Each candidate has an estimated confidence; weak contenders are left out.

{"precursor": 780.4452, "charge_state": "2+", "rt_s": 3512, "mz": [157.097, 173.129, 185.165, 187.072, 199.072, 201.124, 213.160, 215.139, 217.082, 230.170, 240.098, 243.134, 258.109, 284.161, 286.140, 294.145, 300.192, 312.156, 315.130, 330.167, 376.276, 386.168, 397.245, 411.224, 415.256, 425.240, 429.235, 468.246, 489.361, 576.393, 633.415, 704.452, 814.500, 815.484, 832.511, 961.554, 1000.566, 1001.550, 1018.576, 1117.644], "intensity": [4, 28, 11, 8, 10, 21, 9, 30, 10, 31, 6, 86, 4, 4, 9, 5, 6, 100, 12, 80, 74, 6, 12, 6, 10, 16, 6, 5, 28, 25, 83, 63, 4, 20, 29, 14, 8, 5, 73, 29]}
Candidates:
1. IESIVGEQAGSIK[TMT6plex] (0.99)
Mods: a TMT 6/10/11-plex tag on K13
Theoretical neutral mass: 1558.8769 Da
Precursor error: -0.7 ppm
Intensity explained: 96%
Backbone bonds with an ion: 11 of 12
From protein: GEO01508p1 (Dmel\CG8993, Q9W022)
Position in protein: 73-85
Organism: Drosophila melanogaster
Observed mass: 1558.876 Da
Fragment assignments: 157.097 is int(VG), 173.129 is int(SI-CO), 185.165 is int(IV-CO), 187.072 is int(GE), 199.072 is int(ES-H2O), 201.124 is int(SI), 213.160 is int(IV), 215.139 is a2, 217.082 is int(ES), 230.170 is cleaved tag, 240.098 is int(EQ-H2O), 243.134 is b2, 258.109 is int(EQ), 286.140 is int(VGE), 300.192 is int(SIV), 312.156 is b3-H2O, 315.130 is int(GEQ), 330.167 is b3, 376.276 is y1, 386.168 is int(GEQA), 425.240 is b4-H2O, 429.235 is int(ESIV), 489.361 is y2, 576.393 is y3, 633.415 is y4, 704.452 is y5, 814.500 is y6-H2O, 815.484 is y6-NH3, 832.511 is y6, 961.554 is y7, 1000.566 is y8-H2O, 1001.550 is y8-NH3, 1018.576 is y8, 1117.644 is y9

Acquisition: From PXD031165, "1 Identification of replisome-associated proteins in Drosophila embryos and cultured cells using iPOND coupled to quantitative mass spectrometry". Species sampled: Drosophila melanogaster. Experimental condition: extract: iPOND streptavidin pull-down of EdU-labelled nascent chromatin; multiplexed conditions: EdU pulse and thymidine chase replicates. Proteins were digested with trypsin. Precursors were fragmented using HCD.